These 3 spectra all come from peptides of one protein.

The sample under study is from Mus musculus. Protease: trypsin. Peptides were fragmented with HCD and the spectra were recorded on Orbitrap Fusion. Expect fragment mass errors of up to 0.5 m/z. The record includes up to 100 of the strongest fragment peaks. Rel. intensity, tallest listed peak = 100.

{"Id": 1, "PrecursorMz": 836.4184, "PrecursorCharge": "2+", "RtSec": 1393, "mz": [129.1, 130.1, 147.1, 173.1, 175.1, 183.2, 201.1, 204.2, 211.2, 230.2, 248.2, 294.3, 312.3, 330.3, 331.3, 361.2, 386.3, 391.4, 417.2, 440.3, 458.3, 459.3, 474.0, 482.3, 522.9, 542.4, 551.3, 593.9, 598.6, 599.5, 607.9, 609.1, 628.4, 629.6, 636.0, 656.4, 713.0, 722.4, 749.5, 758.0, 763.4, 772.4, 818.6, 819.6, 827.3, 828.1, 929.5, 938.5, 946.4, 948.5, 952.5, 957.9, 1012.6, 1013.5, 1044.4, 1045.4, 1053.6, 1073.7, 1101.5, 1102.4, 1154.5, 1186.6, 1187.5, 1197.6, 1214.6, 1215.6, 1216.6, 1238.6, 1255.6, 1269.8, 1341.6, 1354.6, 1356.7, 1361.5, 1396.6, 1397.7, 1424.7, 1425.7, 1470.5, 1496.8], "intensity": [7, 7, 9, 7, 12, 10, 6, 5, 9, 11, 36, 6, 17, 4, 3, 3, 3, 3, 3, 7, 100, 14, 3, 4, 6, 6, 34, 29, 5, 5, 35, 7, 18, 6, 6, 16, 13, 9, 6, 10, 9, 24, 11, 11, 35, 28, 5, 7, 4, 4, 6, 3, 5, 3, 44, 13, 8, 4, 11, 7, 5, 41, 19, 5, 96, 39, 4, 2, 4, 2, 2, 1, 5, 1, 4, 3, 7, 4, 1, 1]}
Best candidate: AANREHCFDGIPITK 98%
Peaks accounted for: y1-H2O at 129.1, y1 at 147.1, y2-H2O at 230.2, y2 at 248.2, y3 at 361.2, y4-H2O at 440.3, y4 at 458.3, y4 iso1 at 459.3, b5 at 542.4, b10++ at 551.3, b11++ at 607.9, y6 at 628.4, y6 iso1 at 629.6, b12++ at 656.4, b13++ at 713.0, b14++ at 763.4, precursor-H2O++ at 827.3, b8 at 929.5, b9 at 1044.4, b9 iso1 at 1045.4, b10 at 1101.5, b10 iso1 at 1102.4, a11 at 1186.6, b11-NH3 at 1197.6, b11 at 1214.6, b11 iso1 at 1215.6, a13 at 1396.6, b13 at 1424.7, b13 iso1 at 1425.7

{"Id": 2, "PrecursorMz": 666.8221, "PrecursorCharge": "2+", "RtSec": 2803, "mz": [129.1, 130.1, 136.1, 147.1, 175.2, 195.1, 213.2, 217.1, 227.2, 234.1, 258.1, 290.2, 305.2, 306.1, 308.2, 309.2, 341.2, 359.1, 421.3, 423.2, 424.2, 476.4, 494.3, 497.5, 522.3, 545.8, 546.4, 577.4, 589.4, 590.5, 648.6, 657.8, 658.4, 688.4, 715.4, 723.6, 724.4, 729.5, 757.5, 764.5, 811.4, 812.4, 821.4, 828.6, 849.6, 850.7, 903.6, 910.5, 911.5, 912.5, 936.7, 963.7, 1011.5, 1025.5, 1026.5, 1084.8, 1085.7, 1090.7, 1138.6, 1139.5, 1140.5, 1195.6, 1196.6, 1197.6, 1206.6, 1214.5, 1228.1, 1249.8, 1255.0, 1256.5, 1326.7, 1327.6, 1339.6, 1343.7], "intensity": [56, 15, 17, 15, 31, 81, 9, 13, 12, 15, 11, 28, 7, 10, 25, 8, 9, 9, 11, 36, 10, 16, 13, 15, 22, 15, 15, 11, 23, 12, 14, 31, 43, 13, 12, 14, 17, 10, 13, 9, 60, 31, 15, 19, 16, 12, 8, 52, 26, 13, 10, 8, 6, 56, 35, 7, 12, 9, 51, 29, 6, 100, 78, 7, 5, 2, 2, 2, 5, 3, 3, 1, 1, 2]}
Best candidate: HGLDVSACEVFR 99%
Peaks accounted for: y1 at 175.2, b2 at 195.1, b3-H2O at 290.2, y2-NH3 at 305.2, b3 at 308.2, y3 at 421.3, b4 at 423.2, b4 iso1 at 424.2, a5 at 494.3, b5 at 522.3, y11-H2O++ at 589.4, precursor-H2O++ at 657.8, y6 at 724.4, y7 at 811.4, y7 iso1 at 812.4, y8 at 910.5, y8 iso1 at 911.5, b10 at 1011.5, y9 at 1025.5, y9 iso1 at 1026.5, y10 at 1138.6, y10 iso1 at 1139.5, y11 at 1195.6, y11 iso1 at 1196.6

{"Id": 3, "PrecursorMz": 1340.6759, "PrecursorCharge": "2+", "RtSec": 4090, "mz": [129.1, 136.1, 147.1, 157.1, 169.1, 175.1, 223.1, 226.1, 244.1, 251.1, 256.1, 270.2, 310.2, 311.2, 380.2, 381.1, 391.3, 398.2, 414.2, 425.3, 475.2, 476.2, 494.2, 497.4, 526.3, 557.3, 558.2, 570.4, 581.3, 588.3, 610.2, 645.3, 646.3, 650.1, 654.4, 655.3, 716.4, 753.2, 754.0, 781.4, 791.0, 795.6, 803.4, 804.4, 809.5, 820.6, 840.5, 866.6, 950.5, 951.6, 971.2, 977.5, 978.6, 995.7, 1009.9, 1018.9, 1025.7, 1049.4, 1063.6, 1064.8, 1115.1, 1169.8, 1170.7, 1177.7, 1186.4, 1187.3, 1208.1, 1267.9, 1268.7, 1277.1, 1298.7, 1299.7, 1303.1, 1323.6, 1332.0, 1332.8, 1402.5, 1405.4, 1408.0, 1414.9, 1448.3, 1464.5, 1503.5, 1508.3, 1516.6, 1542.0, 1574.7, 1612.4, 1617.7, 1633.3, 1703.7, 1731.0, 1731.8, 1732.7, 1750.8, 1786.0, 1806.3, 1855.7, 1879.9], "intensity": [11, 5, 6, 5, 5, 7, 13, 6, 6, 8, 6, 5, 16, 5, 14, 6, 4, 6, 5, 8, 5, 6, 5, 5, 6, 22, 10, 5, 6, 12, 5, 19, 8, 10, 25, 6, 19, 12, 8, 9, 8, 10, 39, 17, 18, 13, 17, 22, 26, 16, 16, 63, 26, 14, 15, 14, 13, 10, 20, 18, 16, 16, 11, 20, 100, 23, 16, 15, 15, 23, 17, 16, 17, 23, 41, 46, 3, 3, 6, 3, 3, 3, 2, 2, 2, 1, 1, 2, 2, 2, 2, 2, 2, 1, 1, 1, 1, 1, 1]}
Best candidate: RVGLVEWHPTTNNILFSAGYDYK 99%
Peaks accounted for: y1-H2O or a1 at 129.1, Y immonium at 136.1, y1 at 147.1, b2 at 256.1, y2 at 310.2, a4 at 398.2, y3 at 425.3, a5 at 497.4, y4-H2O at 570.4, y4 at 588.3, y5 at 645.3, y5 iso1 at 646.3, b6 at 654.4, b6 iso1 at 655.3, y6 at 716.4, y7 at 803.4, y7 iso1 at 804.4, b14++ at 809.5, b7 at 840.5, y8 at 950.5, y8 iso1 at 951.6, b8 at 977.5, b8 iso1 at 978.6, y9 at 1063.6, b21++ at 1186.4, b22++ at 1267.9, precursor-H2O++ at 1332.0, b15 at 1731.0, b15 iso1 at 1731.8

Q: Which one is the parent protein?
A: Coronin-2B (Coro2b, Q8BH44).

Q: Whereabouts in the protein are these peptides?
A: AANREHCFDGIPITK (24-38), RVGLVEWHPTTNNILFSAGYDYK (139-161), HGLDVSACEVFR (328-339).

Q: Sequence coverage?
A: 10% of the sequence (50 out of 480 residues).